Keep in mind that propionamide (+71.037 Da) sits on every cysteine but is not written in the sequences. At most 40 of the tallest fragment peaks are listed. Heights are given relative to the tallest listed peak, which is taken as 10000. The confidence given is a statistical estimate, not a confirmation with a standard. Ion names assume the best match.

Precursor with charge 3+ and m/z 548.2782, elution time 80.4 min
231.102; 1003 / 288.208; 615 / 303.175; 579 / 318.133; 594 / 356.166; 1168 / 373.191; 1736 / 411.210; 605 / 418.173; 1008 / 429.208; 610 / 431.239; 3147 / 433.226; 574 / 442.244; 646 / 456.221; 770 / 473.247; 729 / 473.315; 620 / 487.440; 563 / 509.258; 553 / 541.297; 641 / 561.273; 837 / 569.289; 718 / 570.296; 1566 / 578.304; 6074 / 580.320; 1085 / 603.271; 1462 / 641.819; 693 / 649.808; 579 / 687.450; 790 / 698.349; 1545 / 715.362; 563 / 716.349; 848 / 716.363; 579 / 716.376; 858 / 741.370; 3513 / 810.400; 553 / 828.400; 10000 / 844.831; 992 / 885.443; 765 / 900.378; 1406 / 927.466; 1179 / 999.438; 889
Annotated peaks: 231.102 -> b2 | 303.175 -> y2 | 431.239 -> y3 | 541.297 -> a5 | 561.273 -> y4-NH3 | 569.289 -> b5 | 578.304 -> y4 | 641.819 -> y10-NH3²⁺ | 698.349 -> b6-H2O | 716.363 -> b6 | 741.370 -> y5 | 810.400 -> y6-H2O | 828.400 -> y6 | 885.443 -> b8-NH3 | 927.466 -> y7
Shortlist:
  TELPQFVSYFQQR (0.99)
Formula: C76H111N19O22 | Precursor mass error: -1.4 ppm | Explained intensity: 59% | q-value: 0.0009 | Measured neutral mass: 1641.813 Da | Order taken from the database: T1-E2, L3-Q5, Q12-R13

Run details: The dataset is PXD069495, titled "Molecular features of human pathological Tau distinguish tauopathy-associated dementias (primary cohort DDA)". Species sampled: Homo sapiens. The digest was prepared with trypsin. Instrument for these spectra: timsTOF Pro.